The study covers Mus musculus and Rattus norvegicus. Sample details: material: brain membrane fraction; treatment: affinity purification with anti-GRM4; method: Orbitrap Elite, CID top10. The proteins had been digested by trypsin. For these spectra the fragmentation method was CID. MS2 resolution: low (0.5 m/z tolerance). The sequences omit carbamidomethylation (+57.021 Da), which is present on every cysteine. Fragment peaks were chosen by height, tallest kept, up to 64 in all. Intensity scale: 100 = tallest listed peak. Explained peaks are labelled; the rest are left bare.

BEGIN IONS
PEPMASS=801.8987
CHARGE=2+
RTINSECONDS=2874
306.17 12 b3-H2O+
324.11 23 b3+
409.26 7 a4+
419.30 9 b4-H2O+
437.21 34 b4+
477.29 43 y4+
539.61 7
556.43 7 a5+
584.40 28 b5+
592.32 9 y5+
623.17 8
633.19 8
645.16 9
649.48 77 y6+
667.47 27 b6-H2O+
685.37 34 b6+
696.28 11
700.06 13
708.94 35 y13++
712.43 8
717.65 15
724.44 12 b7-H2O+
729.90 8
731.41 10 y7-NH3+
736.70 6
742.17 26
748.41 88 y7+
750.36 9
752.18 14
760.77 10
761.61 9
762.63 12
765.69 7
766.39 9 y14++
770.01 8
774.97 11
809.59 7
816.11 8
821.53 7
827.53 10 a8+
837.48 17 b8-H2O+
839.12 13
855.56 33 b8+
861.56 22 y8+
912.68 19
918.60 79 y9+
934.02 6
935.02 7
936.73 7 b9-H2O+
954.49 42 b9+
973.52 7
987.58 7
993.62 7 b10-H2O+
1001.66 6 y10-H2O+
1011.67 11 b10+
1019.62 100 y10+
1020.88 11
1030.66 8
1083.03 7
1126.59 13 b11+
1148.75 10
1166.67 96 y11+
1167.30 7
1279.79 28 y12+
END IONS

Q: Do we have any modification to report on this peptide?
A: No, nothing to report.

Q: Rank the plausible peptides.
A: ADHLFTGIVGDTSNR (0.99)

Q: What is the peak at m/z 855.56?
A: m/z 855.56 is b8+: the first 8 residues (ADHLFTGI), charge 1+.

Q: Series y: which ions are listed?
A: y4, y5, y6, y7, y8, y9, y10, y11, y12, y13 and y14.

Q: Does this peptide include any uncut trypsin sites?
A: None present.